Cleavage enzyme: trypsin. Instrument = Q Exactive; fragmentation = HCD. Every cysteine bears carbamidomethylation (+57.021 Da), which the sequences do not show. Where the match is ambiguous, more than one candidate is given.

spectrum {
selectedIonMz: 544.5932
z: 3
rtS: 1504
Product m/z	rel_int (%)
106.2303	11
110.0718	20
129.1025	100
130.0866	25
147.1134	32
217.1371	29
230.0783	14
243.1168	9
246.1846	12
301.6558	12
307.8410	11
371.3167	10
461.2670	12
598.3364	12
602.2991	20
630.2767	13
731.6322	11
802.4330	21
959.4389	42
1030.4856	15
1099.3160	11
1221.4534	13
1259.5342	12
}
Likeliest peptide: KMINDAGGSCHNTVK, probability 99%
Calculated mass: 1630.7556 Da
Error: +1.4 ppm
Share of listed intensity explained: 75%
Bond coverage: 7 of 14
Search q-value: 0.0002
What each peak is:
110.0718	imm(H)
129.1025	y1-18
130.0866	y1-17
147.1134	y1
230.0783	internal ND
243.1168	b2-17
246.1846	y2
301.6558	b5^2
461.2670	y4
598.3364	y5
602.2991	b5
630.2767	y12^2
959.4389	y9
1030.4856	y10
1259.5342	y12